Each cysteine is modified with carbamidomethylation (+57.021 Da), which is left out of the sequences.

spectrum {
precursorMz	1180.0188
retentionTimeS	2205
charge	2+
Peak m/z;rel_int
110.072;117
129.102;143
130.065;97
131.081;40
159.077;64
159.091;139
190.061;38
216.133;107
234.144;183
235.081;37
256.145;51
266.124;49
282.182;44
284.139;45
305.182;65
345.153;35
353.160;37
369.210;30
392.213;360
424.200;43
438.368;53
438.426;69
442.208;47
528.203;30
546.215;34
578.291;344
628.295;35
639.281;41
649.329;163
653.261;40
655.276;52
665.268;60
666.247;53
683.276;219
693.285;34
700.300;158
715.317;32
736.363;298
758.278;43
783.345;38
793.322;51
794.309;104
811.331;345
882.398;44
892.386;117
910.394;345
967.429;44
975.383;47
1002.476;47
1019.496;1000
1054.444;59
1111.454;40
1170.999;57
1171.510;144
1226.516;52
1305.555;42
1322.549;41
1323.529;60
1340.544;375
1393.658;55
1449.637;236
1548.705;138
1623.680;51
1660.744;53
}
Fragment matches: y2 +SK at 234.144, y3 +A at 305.182, y4 +S at 392.213, y5 +W at 578.291, y6 +A at 649.329, y7 +S at 736.363, y9 +PW at 1019.496, y14 at 1449.637, y15 +V at 1548.705, b2 +SA at 159.077, b6 at 546.215, b7 +H at 683.276, b8 +Q at 811.331, b9 +V at 910.394, b10 +G at 967.429, b11 +S at 1054.444, b14 +GND at 1340.544, b16 +PW at 1623.680, y1-H2O at 129.102, y2-H2O at 216.133, y9-NH3 at 1002.476, b6-H2O at 528.203, b7-H2O at 665.268, b7-NH3 at 666.247, b8-H2O at 793.322, b8-NH3 at 794.309, b9-H2O at 892.386, b14-H2O at 1322.549, b14-NH3 at 1323.529, a2 at 131.081, a7 at 655.276, precursor-H2O++ at 1170.999, precursor-NH3++ at 1171.510, internal PW-CO at 256.145, internal HQ at 266.124, internal PW at 284.139, internal WSA at 345.153, internal PWSA at 442.208, internal PWSAWS at 715.317, imm(H) at 110.072, imm(W) at 159.091
Possible identities:
1. SAASN(deam)NHQVGSGNDPWSAWSASK 55%
2. SAASNN(deam)HQVGSGNDPWSAWSASK 40%
The site of the modification is ambiguous.
From protein: Sorting nexin-9 (SNX9, Q9Y5X1)
Position in protein: 93-115
Precursor neutral mass: 2358.023 Da

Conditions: The sample material stems from Homo sapiens. Dissociation method: HCD.